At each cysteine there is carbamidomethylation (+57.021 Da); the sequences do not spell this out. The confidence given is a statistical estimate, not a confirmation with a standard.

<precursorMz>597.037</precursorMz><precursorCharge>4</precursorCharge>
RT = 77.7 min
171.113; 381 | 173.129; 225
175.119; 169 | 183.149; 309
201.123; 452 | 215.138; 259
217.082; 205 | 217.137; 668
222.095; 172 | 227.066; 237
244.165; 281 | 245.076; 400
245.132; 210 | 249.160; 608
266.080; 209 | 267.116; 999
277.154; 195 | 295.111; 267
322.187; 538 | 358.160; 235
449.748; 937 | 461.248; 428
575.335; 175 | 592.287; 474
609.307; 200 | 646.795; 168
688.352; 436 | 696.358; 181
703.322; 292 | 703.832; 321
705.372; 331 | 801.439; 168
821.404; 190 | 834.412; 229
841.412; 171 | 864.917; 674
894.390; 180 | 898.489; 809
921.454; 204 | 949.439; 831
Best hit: AVEDEISNECHNLLWHYKK, probability 0.90
Mods: only the fixed ones | Elemental formula: C105H157N29O33S | Bond coverage: 5 of 18 | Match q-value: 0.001 | Residues the ladder does not order: A1-V2, E3-E5, N8-W15, H16-K19
Labelled peaks: 171.113 = b2, 575.335 = y4, 821.404 = y12^2, 864.917 = y13^2, 921.454 = y14^2

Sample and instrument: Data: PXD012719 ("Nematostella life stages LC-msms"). Sample origin: Nematostella vectensis. The protease here was trypsin. Fragmentation was carried out by HCD, with Q Exactive as the instrument.